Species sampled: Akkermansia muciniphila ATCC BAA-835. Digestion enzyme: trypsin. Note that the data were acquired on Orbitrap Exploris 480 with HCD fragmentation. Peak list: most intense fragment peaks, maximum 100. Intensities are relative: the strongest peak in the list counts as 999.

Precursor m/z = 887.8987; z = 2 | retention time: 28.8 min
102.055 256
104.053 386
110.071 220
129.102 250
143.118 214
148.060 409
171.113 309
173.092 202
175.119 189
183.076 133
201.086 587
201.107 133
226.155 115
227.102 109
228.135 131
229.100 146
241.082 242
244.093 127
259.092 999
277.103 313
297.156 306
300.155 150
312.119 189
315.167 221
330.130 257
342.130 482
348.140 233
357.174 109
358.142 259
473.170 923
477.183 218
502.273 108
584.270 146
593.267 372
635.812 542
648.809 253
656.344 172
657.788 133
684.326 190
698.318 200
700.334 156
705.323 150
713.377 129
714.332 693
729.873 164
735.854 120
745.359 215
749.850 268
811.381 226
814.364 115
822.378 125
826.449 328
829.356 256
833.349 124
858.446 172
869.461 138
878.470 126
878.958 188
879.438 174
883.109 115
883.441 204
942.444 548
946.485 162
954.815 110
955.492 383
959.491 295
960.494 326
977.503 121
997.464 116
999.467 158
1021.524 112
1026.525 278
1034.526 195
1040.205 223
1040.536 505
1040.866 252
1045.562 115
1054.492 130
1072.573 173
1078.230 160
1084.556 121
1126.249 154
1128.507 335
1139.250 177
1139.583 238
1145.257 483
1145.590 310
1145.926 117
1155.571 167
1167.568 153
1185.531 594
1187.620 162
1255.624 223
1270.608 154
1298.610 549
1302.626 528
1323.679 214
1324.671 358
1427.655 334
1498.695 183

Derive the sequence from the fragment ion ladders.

Neutral precursor mass: 1773.783 Da, from m/z 887.8987 at charge 2+.

From a start of water plus a proton (19.018), the y ions read from the C-terminal end:
y1 148.060: +129.042 = E
y2 277.103: +129.043 = E
y3 348.140: +71.037 = A
y4 477.183: +129.043 = E
y? 833.349: +356.166 = a gap (residues unknown)
y? 1302.626: +469.277 = a gap (residues unknown)
From the last y ion to the intact peptide (MH+): 472.16 = a gap (residues unknown)

b series, read from the N-terminus, beginning at a proton (1.007):
b2 229.100: +228.093 = a gap that could be D + L/I, or E + V, or M + P, or N + N
b3 358.142: +129.042 = E
b4 473.170: +115.028 = D
b6 698.318: +225.148 = a gap that could be K + P
b7 829.356: +131.038 = M
b8 942.444: +113.088 = L/I
b9 999.467: +57.023 = G
b10 1128.507: +129.040 = E
b11 1185.531: +57.024 = G
b12 1298.610: +113.079 = L/I
b13 1427.655: +129.045 = E
b14 1498.695: +71.040 = A
MH+ - H2O - last b ion: 258.08 = a mass that would fit E + E

These steps get as far as (228.093 Da)ED(225.148 Da)MLGEGLEAEE, leaving the gaps open. I and L are not distinguished.

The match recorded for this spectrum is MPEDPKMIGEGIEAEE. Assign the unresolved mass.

- MP: calculated 228.093, observed 228.093
- PK: calculated 225.148, observed 225.148
Calculated mass 1773.780 Da; observed 1773.783 Da.

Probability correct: 99%
Ions assigned: y2-18 259.09 | b4 473.17 | b13(2+) 714.33 | b11 1185.53 | int EA 201.09 | b12 1298.61 | b8 942.44 | y12 1302.63 | int PED 342.13 | y1 148.06 | immonium M 104.05 | b11(2+) 593.27 | b10 1128.51 | b13 1427.66 | y2 277.10 | b14(2+) 749.85 | b3 358.14 | y3-18 330.13 | b7 829.36 | immonium E 102.06 | y3 348.14 | y4 477.18 | int EA-28 173.09 | b6 698.32 | b14 1498.70 | int PKMIGE 656.34 | b9 999.47 | int IGE 300.16 | b13-18(2+) 705.32 | b2 229.10 | a2 201.11 | int EA-18 183.08 | int GEG 244.09 | y15(2+) 822.38 | y8 833.35 | int PK 226.16 | b15(2+) 814.36 | int PE 227.10
Probably mixed in: IGGSIGTVTLHNDIVDSQKVADHNITINEAQQR, 4+, precursor 886.71. Ions: b2 171.11 | y1 175.12 | b3 228.14 | b4 315.17 | y4 502.27 | y6 745.36 | y7 858.45 | y8 959.49 | y9 1072.57 | y11 1323.68